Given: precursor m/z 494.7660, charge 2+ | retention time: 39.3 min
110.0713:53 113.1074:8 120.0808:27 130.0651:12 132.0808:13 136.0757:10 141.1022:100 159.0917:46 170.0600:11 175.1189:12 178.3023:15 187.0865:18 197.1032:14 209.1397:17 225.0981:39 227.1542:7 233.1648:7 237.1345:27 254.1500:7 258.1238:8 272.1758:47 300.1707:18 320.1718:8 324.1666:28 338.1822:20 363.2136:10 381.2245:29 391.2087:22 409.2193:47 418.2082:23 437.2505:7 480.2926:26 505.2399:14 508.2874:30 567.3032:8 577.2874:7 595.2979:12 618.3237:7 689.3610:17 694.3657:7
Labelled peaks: y3 +HVY 418.21, y4 +S 505.24, y5 +L 618.32, y6 +A 689.36, b2 +IW 300.17, a2 272.18, int LSH-H2O 320.17, int SHV 324.17, int LSH 338.18, int ALSH 409.22, int LSHV 437.25, imm. H 110.07, imm. Y 136.08, imm. W 159.09
Best match: IWALSHVY
Est. probability: 75%

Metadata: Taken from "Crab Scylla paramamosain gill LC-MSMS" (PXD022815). Taxon: Scylla paramamosain. Cleaved with trypsin. Spectra were recorded on Orbitrap Fusion Lumos using HCD fragmentation.